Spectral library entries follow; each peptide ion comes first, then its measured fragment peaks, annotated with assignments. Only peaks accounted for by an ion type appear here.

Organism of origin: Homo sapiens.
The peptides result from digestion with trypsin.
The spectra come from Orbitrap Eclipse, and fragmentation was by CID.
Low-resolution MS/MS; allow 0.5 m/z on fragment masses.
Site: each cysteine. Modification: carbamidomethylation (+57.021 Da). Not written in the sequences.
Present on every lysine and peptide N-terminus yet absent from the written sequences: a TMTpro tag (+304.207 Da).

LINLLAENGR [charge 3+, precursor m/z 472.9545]
pk 330.20 0.07 y6 2+
pk 346.21 0.08 y3
pk 379.89 0.50 b4 2+
pk 386.84 0.03 y7 2+
pk 436.34 1.00 b5 2+
pk 443.84 0.02 y8 2+
pk 457.21 0.05 y4-H2O
pk 529.24 0.02 y5-NH3
pk 531.36 0.02 b2
pk 536.44 0.05 b7 2+
pk 546.27 0.61 y5
pk 547.27 0.12 y5 M+1
pk 645.43 0.16 b3
pk 646.39 0.03 b3 M+1
pk 659.37 0.14 y6
pk 660.37 0.03 y6 M+1
pk 758.50 0.24 b4
pk 759.50 0.06 b4 M+1
How sure: high

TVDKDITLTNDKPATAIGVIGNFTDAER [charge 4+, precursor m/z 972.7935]
pk 375.21 0.06 y3
pk 584.45 0.29 b5 2+
pk 620.33 0.12 b3
pk 640.94 0.09 b6 2+
pk 691.55 0.09 b7 2+
pk 809.35 0.16 b14 3+
pk 834.38 0.06 y7-H2O
pk 843.02 0.29 b15 3+
pk 852.16 0.09 y7
pk 866.67 0.35 b16 3+
pk 904.50 0.60 b17 3+
pk 909.36 0.31 y8
pk 910.44 0.14 y8 M+1
pk 913.23 0.47 b11 2+
pk 923.53 0.47 b18 3+
pk 956.57 0.18 b19 3+
pk 994.19 0.12 b20 3+
pk 1022.40 0.15 y9
pk 1032.69 0.48 y17 2+
pk 1121.45 0.08 y10
pk 1129.30 0.17 b12 2+
pk 1147.28 0.08 y19 2+
pk 1178.54 0.27 y11
pk 1179.53 0.17 y11 M+1
pk 1197.87 0.11 y20 2+
pk 1239.14 0.34 b27 3+
pk 1245.16 1.00 y21-H2O 2+
pk 1291.59 0.08 y12
pk 1304.88 0.10 y22 2+
pk 1361.53 0.17 y23 2+
pk 1631.79 0.10 y16
pk 1632.76 0.12 y16 M+1
How sure: high

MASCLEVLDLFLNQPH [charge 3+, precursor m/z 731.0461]
pk 235.12 0.04 y2-H2O
pk 253.11 0.10 y2
pk 364.15 0.04 y3-NH3
pk 381.22 0.07 y3
pk 495.25 0.28 y4
pk 496.21 0.05 y4 M+1
pk 498.83 0.25 b6 2+
pk 548.40 0.49 b7 2+ or y9 2+
pk 604.90 0.44 b8 2+
pk 608.30 0.27 y5
pk 609.36 0.06 y5 M+1
pk 662.40 0.31 b9 2+
pk 718.81 0.28 b10 2+
pk 738.33 0.05 y6-NH3
pk 754.43 0.04 b4
pk 755.40 0.23 y6
pk 756.42 0.06 y6 M+1
pk 792.55 1.00 b11 2+
pk 849.10 0.60 b12 2+
pk 867.48 0.03 b5
pk 868.52 0.07 y7
pk 970.21 0.68 b14 2+
pk 983.53 0.14 y8
pk 984.52 0.04 y8 M+1
pk 996.46 0.11 b6
pk 997.47 0.04 b6 M+1
pk 1095.50 0.08 b7
pk 1208.67 0.03 b8
pk 1323.65 0.06 b9
pk 1436.73 0.03 b10
How sure: high

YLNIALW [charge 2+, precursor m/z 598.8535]
pk 188.06 0.05 y1-NH3
pk 205.09 0.08 y1
pk 318.19 0.12 y2
pk 440.35 1.00 a1
pk 563.44 0.10 b2-H2O
pk 564.41 0.02 b2-H2O M+1
pk 581.23 0.17 b2
pk 582.23 0.07 b2 M+1
pk 808.53 0.08 b4
pk 809.64 0.02 b4 M+1
pk 879.57 0.49 b5
pk 880.56 0.09 b5 M+1
pk 992.64 0.50 b6
pk 993.63 0.12 b6 M+1
How sure: high